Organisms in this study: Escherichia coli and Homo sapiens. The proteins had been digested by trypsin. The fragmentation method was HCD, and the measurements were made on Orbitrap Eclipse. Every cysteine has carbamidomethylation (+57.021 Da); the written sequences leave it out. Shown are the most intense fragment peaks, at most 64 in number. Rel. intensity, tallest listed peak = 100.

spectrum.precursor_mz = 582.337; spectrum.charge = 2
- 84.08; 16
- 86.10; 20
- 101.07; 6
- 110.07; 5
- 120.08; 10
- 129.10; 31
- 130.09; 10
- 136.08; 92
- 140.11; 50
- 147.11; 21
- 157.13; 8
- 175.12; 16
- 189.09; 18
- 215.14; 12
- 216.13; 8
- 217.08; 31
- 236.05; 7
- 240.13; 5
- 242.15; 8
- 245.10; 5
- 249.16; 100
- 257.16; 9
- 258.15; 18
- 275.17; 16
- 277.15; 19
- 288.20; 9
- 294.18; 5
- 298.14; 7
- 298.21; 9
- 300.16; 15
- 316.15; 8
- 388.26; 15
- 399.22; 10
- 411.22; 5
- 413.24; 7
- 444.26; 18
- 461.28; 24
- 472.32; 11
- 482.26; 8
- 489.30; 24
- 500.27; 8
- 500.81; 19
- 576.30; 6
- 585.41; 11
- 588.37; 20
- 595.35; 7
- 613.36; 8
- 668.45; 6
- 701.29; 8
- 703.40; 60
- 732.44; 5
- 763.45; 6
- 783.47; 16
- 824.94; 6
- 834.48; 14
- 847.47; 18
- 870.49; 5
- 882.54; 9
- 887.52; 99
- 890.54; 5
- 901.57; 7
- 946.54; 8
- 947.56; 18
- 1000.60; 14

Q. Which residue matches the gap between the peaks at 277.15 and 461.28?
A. The separation is 184.13, consistent with lysine (K) with propionylation at residue mass 184.12.

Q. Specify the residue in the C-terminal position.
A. Residue: lysine (K).

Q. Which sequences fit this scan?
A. YLK(prop)DVTLQK, good, 90%

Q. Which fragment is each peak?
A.
| m/z | ion |
|---|---|
| 147.11 | y(1) |
| 275.17 | y(2) |
| 388.26 | y(3) |
| 489.30 | y(4) |
| 588.37 | y(5) |
| 703.40 | y(6) |
| 887.52 | y(7) |
| 444.26 | y(7)(2+) |
| 1000.60 | y(8) |
| 500.81 | y(8)(2+) |
| 277.15 | b(2) |
| 461.28 | b(3) |
| 576.30 | b(4) |
| 129.10 | y(1)-18 |
| 130.09 | y(1)-17 |
| 257.16 | y(2)-18 |
| 258.15 | y(2)-17 |
| 870.49 | y(7)-17 |
| 249.16 | a(2) |
| 215.14 | int TL |
| 242.15 | int LQ |
| 298.14 | int DVT-18 |
| 298.21 | int LK(prop) |
| 300.16 | int K(prop)D |
| 316.15 | int DVT |
| 399.22 | int K(prop)DV |
| 413.24 | int LK(prop)D |
| 500.27 | int K(prop)DVT |
| 84.08 | imm(K-17) |
| 86.10 | imm(L/I) |
| 101.07 | imm(Q) |
| 136.08 | imm(Y) |

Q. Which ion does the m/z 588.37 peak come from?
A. The annotation at m/z 588.37 is y(5), which stands for the last 5 residues (VTLQK), charge 1+.

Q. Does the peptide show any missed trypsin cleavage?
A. There are none.

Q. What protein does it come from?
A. Large ribosomal subunit protein uL22 (RPL17, P18621, Homo sapiens), residues 47 to 55.